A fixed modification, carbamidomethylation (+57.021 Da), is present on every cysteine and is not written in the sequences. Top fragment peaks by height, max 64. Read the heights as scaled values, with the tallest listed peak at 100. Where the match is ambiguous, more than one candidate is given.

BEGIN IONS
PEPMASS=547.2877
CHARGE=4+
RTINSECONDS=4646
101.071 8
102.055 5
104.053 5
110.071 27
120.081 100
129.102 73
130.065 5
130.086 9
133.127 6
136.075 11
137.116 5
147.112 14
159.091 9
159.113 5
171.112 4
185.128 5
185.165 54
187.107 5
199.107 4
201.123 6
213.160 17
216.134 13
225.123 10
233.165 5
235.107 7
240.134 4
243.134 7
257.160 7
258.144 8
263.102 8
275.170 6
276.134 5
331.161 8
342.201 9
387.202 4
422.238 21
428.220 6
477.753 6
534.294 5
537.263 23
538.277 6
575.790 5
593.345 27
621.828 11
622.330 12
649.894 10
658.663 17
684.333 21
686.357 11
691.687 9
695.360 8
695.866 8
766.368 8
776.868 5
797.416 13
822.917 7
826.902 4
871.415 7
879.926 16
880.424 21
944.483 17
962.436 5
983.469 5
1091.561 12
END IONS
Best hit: IVSKDLTNSHFFLFDFQK
Est. probability: 99%
Mods: none; Explained intensity: 75%; Protein's organism: Homo sapiens
Assigned peaks: [(120.081, "imm F"), (129.102, "y1-H2O"), (185.165, "a2"), (110.071, "imm H"), (537.263, "y4"), (880.424, "y14^2 isotope"), (684.333, "y5"), (422.238, "y3"), (658.663, "y16^3"), (944.483, "y7"), (213.160, "b2"), (879.926, "y14^2"), (147.112, "y1"), (216.134, "int. SK"), (797.416, "y6"), (622.330, "b11^2 isotope"), (1091.561, "y8"), (686.357, "b12-H2O^2"), (621.828, "b11^2"), (130.086, "y1-NH3"), (691.687, "y17^3"), (258.144, "y2-NH3"), (263.102, "int. FD"), (695.866, "b12^2 isotope"), (695.360, "b12^2"), (101.071, "imm Q"), (331.161, "int. SKD"), (257.160, "y2-H2O"), (235.107, "int. FD-CO"), (871.415, "y14-NH3^2"), (275.170, "y2"), (187.107, "int. VS"), (276.134, "int. FQ"), (159.113, "int. VS-CO")]

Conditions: Sample from Homo sapiens. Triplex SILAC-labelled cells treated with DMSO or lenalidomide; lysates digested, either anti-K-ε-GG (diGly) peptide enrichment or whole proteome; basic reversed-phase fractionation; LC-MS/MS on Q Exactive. Experimental condition: extract: whole proteome; method: triplex SILAC (light/medium/heavy), basic reversed-phase fractionation, Q Exactive; silac mix: light lenalidomide 1 uM, medium lenalidomide 10 uM, heavy DMSO; fraction: 08. The sample was digested using trypsin. Fragmentation | HCD.